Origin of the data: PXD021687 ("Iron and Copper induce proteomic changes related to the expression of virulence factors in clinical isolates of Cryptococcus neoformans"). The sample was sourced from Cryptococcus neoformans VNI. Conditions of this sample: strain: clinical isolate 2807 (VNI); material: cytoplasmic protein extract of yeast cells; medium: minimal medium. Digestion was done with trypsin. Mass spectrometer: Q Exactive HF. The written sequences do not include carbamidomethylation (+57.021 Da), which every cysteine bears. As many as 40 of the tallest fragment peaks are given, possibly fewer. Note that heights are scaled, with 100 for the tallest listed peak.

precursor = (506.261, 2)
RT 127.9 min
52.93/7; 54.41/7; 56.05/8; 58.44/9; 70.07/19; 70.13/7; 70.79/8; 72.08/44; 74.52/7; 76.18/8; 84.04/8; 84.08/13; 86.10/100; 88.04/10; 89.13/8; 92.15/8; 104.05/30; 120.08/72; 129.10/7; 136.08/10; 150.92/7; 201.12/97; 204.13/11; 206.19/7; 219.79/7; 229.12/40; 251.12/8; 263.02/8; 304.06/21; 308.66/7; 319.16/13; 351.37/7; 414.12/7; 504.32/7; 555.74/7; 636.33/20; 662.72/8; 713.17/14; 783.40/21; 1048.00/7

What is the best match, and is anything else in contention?
DLFGFLDGK
Estimated confidence: 0.99

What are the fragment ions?
86.10 L/I immonium
201.12 a(2)
120.08 F immonium
229.12 b(2)
783.40 y(7)
636.33 y(6)
319.16 y(3)
84.08 K-NH3 immonium
204.13 y(2)
88.04 a(1)
129.10 y(1)-H2O

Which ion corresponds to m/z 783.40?
The signal at m/z 783.40 corresponds to y(7), namely the last 7 residues (FGFLDGK), charge 1+.

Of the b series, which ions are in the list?
b2.

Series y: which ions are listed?
y2, y3, y6 and y7.